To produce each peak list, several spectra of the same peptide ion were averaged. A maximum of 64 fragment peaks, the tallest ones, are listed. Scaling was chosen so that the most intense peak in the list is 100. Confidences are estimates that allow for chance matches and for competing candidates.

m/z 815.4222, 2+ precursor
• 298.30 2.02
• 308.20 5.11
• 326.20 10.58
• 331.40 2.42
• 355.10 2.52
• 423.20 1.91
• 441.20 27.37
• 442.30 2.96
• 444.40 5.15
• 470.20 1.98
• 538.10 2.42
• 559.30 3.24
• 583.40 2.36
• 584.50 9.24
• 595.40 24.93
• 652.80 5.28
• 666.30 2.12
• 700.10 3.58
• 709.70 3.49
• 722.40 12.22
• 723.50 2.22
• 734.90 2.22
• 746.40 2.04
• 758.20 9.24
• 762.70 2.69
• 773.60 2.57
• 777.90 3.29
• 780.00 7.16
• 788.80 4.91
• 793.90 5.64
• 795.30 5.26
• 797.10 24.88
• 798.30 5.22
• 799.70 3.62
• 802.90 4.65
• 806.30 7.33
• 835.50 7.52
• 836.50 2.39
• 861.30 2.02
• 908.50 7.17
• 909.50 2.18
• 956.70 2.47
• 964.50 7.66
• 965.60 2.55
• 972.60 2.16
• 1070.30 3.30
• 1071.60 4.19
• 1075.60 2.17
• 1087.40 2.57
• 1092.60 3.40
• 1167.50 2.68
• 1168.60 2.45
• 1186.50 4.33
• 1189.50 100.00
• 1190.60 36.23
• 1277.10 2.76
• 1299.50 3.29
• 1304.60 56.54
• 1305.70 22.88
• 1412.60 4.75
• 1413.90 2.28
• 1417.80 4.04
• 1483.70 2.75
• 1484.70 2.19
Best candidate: DPIDPQEIYDLLAK
Match probability: 99%
Mods: none | Theoretical neutral mass: 1628.8298 Da | Share of listed intensity explained: 76% | Bond coverage: 13 of 13 | Protein: MIP18 family protein C144.16 (SPAC144.16, Q9UTL0)
Ions assigned: 444.40 [y4], 559.30 [y5], 722.40 [y6], 835.50 [y7], 964.50 [y8], 1092.60 [y9], 1189.50 [y10], 595.40 [y10^2], 1304.60 [y11], 652.80 [y11^2], 1417.80 [y12], 758.20 [y13^2], 326.20 [b3], 441.20 [b4], 666.30 [b6], 795.30 [b7], 908.50 [b8], 1071.60 [b9], 1186.50 [b10], 1299.50 [b11], 1412.60 [b12], 1483.70 [b13], 1075.60 [y9-NH3], 308.20 [b3-H2O], 423.20 [b4-H2O], 298.30 [a3], 442.30 [b4 iso1], 723.50 [y6 iso1], 836.50 [y7 iso1], 909.50 [b8 iso1], 965.60 [y8 iso1], 1190.60 [y10 iso1], 1305.70 [y11 iso1], 1484.70 [b13 iso1]

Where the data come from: The origin of the sample is Schizosaccharomyces pombe. Peptide fragmentation: CID. Expect fragment mass errors of up to 0.5 m/z.